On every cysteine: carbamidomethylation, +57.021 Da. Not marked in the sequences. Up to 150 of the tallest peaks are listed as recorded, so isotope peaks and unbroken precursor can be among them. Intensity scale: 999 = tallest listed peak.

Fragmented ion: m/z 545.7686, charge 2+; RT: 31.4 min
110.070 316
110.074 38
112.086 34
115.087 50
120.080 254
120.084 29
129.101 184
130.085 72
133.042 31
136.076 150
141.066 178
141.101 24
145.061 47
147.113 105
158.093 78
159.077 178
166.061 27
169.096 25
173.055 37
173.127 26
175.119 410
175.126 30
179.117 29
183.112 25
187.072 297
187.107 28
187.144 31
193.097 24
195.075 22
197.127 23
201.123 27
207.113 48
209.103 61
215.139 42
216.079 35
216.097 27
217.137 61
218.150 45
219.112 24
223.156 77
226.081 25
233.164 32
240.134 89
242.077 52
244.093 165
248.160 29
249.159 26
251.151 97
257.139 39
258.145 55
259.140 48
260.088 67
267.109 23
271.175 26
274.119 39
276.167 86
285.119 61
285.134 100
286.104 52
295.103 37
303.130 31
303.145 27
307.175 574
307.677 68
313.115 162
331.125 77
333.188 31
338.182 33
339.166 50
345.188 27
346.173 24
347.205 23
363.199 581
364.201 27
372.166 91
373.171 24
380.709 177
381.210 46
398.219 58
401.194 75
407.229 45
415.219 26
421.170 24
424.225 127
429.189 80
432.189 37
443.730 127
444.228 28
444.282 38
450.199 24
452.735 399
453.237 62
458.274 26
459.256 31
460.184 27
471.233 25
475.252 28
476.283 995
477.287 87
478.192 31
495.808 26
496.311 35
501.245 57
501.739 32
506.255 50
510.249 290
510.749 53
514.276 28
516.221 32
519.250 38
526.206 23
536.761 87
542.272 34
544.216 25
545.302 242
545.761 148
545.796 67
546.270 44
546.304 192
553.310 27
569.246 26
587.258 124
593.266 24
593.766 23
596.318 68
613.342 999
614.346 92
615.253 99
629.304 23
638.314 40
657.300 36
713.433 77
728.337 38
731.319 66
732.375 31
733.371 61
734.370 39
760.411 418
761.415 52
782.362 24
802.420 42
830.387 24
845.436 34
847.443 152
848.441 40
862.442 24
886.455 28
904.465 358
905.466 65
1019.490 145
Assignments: y1 +R 175.119 | y2 +T 276.167 | y3 +S 363.199 | y4 +L 476.283 | y5 +H 613.342 | y5²⁺ 307.175 | y6 +F 760.411 | y6²⁺ 380.709 | y7 +S 847.443 | y7²⁺ 424.225 | y8 +G 904.465 | y8²⁺ 452.735 | y9 +D 1019.490 | y9²⁺ 510.249 | b2 +AD 187.072 | b3 +G 244.093 | b4 +S 331.125 | b5 +F 478.192 | b6 +H 615.253 | b7 +L 728.337 | y1-NH3 158.093 | y2-NH3 259.140 | y3-H2O 345.188 | y3-NH3 346.173 | y4-H2O 458.274 | y4-NH3 459.256 | y5-NH3 596.318 | y7-H2O²⁺ 415.219 | y8-H2O 886.455 | y8-H2O²⁺ 443.730 | y9-H2O²⁺ 501.245 | y9-NH3²⁺ 501.739 | b3-H2O 226.081 | b4-H2O 313.115 | b5-H2O 460.184 | a2 159.077 | a3 216.097 | a4 303.130 | a5 450.199 | a6 587.258 | parent-H2O²⁺ 536.761 | int GS 145.061 | int DG 173.055 | int LS-CO 173.127 | int LS-H2O 183.112 | int LS 201.123 | int HL-CO 223.156 | int DGS-H2O 242.077 | int HL 251.151 | int FH-CO 257.139 | int DGS 260.088 | int FH 285.134 | int HLS 338.182 | int SFH 372.166 | int FHL 398.219 | int GSFH 429.189 | imm(H) 110.070 | imm(R-NH3) 112.086 | imm(F) 120.080 | y5²⁺ M+1 307.677 | y3 M+1 364.201 | int SFH M+1 373.171 | y6²⁺ M+1 381.210 | y8-H2O²⁺ M+1 444.228 | y8²⁺ M+1 453.237 | y4 M+1 477.287 | y9²⁺ M+1 510.749 | y5 M+1 614.346 | y6 M+1 761.415 | y7 M+1 848.441 | y8 M+1 905.466
Assignment: ADGSFHLSTR (confident)
Mods: none | Elemental formula: C46H71N15O16 | Theoretical neutral mass: 1089.5203 Da | Mass error: +2.1 ppm | Explained intensity: 72% | Bonds covered: 9 of 9 | From protein: Basement membrane-specific heparan sulfate proteoglycan core protein (HSPG2, P98160) | Location: 907-916 | Measured neutral mass: 1089.523 Da | Order taken from the database: none

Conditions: The sample derives from Homo sapiens. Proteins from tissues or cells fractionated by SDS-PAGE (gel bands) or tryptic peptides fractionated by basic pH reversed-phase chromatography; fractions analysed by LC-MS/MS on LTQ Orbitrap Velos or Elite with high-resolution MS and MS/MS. Fragmentation method: HCD.